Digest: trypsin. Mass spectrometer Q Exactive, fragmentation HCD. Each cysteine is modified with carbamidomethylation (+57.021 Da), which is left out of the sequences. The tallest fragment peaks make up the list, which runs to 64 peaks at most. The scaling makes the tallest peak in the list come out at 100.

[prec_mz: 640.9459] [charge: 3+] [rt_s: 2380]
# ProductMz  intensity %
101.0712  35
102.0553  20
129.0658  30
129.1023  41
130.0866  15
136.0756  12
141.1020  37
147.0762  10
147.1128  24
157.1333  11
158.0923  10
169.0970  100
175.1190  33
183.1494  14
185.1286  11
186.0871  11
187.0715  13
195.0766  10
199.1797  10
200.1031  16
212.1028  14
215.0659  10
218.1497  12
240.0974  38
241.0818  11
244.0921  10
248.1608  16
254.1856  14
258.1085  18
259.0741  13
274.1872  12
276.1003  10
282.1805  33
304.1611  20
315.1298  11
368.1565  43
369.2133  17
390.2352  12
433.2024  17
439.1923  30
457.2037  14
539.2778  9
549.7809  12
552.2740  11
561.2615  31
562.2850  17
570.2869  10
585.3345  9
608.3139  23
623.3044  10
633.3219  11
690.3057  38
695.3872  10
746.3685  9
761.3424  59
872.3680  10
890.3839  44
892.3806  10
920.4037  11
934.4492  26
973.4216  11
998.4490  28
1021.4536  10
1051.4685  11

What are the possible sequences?
* EQQALADQM[+15.9949]EAEQEER (prob. 99%)

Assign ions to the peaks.
101.07 immonium Q, 102.06 a1, 158.09 y1-NH3, 175.12 y1, 240.10 b2-H2O, 241.08 b2-NH3, 258.11 b2, 304.16 y2, 315.13 internal ADQ, 368.16 b3-H2O, 433.20 y3, 439.19 b4-H2O, 457.20 b4, 552.27 b5-H2O, 561.26 y4, 570.29 b5, 690.31 y5, 761.34 y6, 872.37 y7-H2O, 890.38 y7, 973.42 y8-CH4SO

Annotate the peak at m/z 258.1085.
Peak at m/z 258.1085, assigned b2: the first 2 residues (EQ), charge 1+.

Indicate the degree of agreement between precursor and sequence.
Error in ppm: -0.4 (calculated m/z 640.9462).